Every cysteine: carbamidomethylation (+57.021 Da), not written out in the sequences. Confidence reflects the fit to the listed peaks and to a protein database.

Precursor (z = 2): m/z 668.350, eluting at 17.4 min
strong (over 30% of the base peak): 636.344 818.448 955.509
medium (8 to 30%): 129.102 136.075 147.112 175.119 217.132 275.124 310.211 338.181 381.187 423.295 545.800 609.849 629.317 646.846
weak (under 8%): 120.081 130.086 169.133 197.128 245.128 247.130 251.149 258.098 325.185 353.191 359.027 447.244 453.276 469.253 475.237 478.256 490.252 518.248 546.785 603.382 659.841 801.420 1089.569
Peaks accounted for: 175.119 = y1, 338.181 = y2, 818.448 = y7, 955.509 = y8, 478.256 = y8++, 546.785 = y9++, 381.187 = b3, 518.248 = b4, 801.420 = y7-NH3, 353.191 = a3, 490.252 = a4, 659.841 = precursor-NH3++, 247.130 = internal-HH-CO, 251.149 = internal-LH, 275.124 = internal-HH, 325.185 = internal-PNI, 136.075 = imm(Y)
Best hit: [Carbamyl]-SLHHPNIVGYR [0.99]
Theoretical neutral mass: 1334.6844 Da
Bond coverage: 5 of 10
Protein: Lymphokine-activated killer T-cell-originated protein kinase (PBK, Q96KB5)
Taxon: Homo sapiens
Neutral mass: 1334.685 Da

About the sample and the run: organism=Homo sapiens. Sample details: run type: fraction series; strain: HEK293; material: cells; dose: 1 mg peptide; fraction: 06. Digest: trypsin. Ion dissociation was performed by HCD.